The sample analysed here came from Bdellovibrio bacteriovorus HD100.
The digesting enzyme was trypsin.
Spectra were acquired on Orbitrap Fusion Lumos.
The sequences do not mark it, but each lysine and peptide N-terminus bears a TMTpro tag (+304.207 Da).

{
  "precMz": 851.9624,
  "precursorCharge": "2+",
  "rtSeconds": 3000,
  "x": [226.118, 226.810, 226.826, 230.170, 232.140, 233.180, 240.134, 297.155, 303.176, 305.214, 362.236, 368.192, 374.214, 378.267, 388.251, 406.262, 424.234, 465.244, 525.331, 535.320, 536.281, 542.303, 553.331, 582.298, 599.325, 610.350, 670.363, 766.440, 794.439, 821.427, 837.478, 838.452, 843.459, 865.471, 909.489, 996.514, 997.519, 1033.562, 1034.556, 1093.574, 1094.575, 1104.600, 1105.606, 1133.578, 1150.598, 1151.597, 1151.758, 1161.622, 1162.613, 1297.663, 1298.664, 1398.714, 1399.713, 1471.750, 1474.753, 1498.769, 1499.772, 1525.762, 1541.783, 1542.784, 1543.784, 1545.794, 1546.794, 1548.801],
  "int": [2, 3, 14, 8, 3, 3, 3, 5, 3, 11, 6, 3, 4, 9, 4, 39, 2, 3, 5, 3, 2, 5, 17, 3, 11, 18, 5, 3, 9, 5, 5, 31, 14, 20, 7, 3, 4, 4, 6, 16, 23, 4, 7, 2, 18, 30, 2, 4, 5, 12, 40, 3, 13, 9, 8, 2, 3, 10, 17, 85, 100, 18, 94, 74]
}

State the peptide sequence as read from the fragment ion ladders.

The precursor appears at m/z 851.9624 with charge 2+; its neutral mass is 1701.910 Da.

Reading the y ions from the C-terminus, with water plus a proton (19.018) as the start:
y2 232.140: +213.122 = a gap, perhaps G + R, or N + V
y3 303.176: +71.036 = A
y4 374.214: +71.038 = A
y6 542.303: +168.089 = a gap, perhaps A + P
y7 599.325: +57.022 = G
y8 670.363: +71.038 = A
y10 838.452: +168.089 = a gap, perhaps A + P
y11 909.489: +71.037 = A
y12 996.514: +87.025 = S
y13 1093.574: +97.060 = P
y14 1150.598: +57.024 = G
y15 1297.663: +147.065 = F
MH+ exceeds the last y ion by 405.25, corresponding to T with the terminal +304.21

b series, reading in from the N-terminus, initial value a proton (1.007):
b1 406.262: +405.255 = T with the terminal +304.21
b2 553.331: +147.069 = F
b3 610.350: +57.019 = G
b5 794.439: +184.089 = a gap, perhaps P + S
b6 865.471: +71.032 = A
b8 1033.562: +168.091 = a gap, perhaps A + P
b9 1104.600: +71.038 = A
b10 1161.622: +57.022 = G

The steps fix TFGPSA<gap 168.091>AG<gap 168.089>AA<gap 213.122>, where a mass stands for residues that they leave open.

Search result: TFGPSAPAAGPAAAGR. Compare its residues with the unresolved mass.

168.091: PA, 168.090 by calculation
168.089: PA, 168.090 by calculation
213.122: GR, 213.123 by calculation
Whole peptide: calculated 1701.912 Da, measured 1701.910.

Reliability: very high, 99%
Matched peaks: {"int. AGP": 226.118, "y2": 232.140, "int. APA": 240.134, "int. PAAG": 297.155, "y3": 303.176, "cleaved tag": 305.214, "int. PAAAG": 368.192, "y4": 374.214, "a1": 378.267, "b1": 406.262, "int. PAAGPA": 465.244, "a2": 525.331, "b2-H2O": 535.320, "y6": 542.303, "b2": 553.331, "y7-NH3": 582.298, "y7": 599.325, "b3": 610.350, "y8": 670.363, "a5": 766.440, "b5": 794.439, "y10-NH3": 821.427, "a6": 837.478, "y10": 838.452, "b6": 865.471, "y11": 909.489, "y12": 996.514, "b8": 1033.562, "y13": 1093.574, "b9": 1104.600, "y14-NH3": 1133.578, "y14": 1150.598, "b10": 1161.622, "y15": 1297.663}